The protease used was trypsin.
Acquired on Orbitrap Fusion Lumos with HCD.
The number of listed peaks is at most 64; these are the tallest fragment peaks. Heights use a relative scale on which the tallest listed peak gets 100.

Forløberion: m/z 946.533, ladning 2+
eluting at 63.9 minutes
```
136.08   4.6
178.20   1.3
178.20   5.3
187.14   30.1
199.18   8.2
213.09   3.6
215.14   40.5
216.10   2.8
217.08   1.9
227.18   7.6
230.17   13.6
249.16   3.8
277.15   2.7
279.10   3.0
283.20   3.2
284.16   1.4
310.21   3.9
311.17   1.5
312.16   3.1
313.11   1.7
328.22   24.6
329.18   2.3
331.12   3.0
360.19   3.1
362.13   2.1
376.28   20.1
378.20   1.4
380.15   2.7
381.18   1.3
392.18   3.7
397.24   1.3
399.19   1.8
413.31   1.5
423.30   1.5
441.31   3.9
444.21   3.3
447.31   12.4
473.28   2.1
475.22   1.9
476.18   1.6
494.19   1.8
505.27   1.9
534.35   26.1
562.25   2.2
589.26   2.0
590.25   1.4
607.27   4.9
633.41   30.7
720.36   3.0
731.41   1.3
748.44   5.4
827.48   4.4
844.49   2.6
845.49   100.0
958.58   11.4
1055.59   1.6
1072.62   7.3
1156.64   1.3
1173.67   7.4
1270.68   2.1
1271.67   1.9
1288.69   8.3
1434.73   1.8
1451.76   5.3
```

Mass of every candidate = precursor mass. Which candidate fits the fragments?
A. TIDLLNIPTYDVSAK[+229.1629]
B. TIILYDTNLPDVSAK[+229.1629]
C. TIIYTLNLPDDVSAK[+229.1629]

Answer: B, TIILYDTNLPDVSAK[+229.1629].

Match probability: 99%
What each peak is: Imm-Y (136.08) | a2 (187.14) | int. II-CO (199.18) | int. PD (213.09) | b2 (215.14) | int. TN (216.10) | int. DT (217.08) | int. II (227.18) | tag ion (230.17) | int. LY-CO (249.16) | int. LY (277.15) | int. YD (279.10) | b3-H2O (310.21) | int. TNL-H2O (311.17) | int. PDV (312.16) | int. DTN-H2O (313.11) | b3 (328.22) | int. TNL (329.18) | int. DTN (331.12) | int. YDT-H2O (362.13) | y1 (376.28) | int. YDT (380.15) | int. LYD (392.18) | int. PDVS (399.19) | a4 (413.31) | b4-H2O (423.30) | b4 (441.31) | int. DTNL (444.21) | y2 (447.31) | int. YDTN (494.19) | int. ILYD (505.27) | y3 (534.35) | y4 (633.41) | y5-NH3 (731.41) | y5 (748.44) | y6-H2O (827.48) | y6 (845.49) | y7 (958.58) | y8-NH3 (1055.59) | y8 (1072.62) | y9-NH3 (1156.64) | y9 (1173.67) | y10-H2O (1270.68) | y10-NH3 (1271.67) | y10 (1288.69) | y11-NH3 (1434.73) | y11 (1451.76)